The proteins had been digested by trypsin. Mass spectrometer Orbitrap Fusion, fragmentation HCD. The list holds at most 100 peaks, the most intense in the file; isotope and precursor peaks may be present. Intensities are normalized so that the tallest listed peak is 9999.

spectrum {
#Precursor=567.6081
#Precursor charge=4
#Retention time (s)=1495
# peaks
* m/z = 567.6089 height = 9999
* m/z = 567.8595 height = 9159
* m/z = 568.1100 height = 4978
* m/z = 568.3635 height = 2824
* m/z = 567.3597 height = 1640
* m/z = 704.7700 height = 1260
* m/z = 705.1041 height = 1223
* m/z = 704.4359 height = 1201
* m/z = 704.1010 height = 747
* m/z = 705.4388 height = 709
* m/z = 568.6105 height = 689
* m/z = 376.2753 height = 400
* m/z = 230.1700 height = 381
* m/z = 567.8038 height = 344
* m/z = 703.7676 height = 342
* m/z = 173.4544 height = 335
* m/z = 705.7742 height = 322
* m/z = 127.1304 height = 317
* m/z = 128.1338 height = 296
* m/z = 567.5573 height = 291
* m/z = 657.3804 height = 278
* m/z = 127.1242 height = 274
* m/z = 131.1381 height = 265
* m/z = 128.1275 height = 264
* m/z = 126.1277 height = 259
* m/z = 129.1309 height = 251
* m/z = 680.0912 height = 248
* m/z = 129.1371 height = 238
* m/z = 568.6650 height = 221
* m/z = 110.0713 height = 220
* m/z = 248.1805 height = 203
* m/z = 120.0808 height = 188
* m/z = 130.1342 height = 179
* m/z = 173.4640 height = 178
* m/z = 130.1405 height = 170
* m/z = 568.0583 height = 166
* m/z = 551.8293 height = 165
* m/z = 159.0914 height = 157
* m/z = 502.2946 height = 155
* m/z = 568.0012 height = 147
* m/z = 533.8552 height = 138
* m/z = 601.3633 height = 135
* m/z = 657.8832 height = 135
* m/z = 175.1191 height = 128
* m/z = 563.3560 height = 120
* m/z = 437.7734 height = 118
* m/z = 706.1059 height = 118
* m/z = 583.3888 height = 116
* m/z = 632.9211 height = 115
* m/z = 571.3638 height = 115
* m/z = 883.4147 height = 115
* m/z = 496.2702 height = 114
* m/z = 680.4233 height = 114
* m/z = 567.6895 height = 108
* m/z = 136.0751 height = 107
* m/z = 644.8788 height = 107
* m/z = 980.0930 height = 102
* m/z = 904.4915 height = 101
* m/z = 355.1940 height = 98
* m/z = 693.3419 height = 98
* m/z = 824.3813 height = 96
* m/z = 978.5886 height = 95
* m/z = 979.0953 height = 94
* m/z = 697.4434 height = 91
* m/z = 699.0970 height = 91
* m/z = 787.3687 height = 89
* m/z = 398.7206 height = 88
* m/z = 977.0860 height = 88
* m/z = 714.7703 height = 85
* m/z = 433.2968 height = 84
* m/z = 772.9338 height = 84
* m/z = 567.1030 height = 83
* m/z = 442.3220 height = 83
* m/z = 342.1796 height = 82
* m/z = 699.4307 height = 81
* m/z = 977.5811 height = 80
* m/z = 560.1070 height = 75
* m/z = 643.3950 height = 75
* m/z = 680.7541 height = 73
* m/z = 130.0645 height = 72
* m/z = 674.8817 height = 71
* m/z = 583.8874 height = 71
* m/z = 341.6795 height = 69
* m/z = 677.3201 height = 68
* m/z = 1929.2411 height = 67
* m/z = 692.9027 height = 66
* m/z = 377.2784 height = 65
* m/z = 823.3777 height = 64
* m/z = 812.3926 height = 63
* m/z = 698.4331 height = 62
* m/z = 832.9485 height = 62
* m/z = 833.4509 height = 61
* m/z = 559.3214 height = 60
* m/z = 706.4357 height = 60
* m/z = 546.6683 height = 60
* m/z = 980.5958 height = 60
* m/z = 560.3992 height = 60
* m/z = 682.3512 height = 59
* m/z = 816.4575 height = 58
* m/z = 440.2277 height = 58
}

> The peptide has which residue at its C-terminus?
It is lysine (K).

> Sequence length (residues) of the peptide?
It has 12 residues.

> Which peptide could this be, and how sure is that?
(tmt)-SK(tmt)AEEVVSFVK(tmt)K(tmt) (almost certain, 98%)

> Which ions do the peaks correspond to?
120.0808: imm F, 126.1277: reporter, 127.1242: reporter, 127.1304: reporter, 128.1275: reporter, 128.1338: reporter, 129.1309: reporter, 129.1371: reporter, 130.1342: reporter, 130.1405: reporter, 131.1381: reporter, 230.1700: cleaved tag, 376.2753: y1, 377.2784: y1 iso1, 437.7734: b4++, 502.2946: b5++, 533.8552: y5++, 551.8293: b6++, 563.3560: precursor-NH3++++, 567.6089: precursor++++, 567.8595: precursor++++ iso1, 568.1100: precursor++++ iso2, 568.3635: precursor++++ iso3, 583.3888: y6++, 583.8874: y6++ iso1, 601.3633: b7++, 632.9211: y7++, 644.8788: b8++, 697.4434: y8++

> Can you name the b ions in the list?
b4, b5, b6, b7 and b8.

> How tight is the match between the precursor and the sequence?
The expected m/z is 567.6091, making the error -1.7 ppm.

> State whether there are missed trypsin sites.
Uncut after K2 and K11; total 2.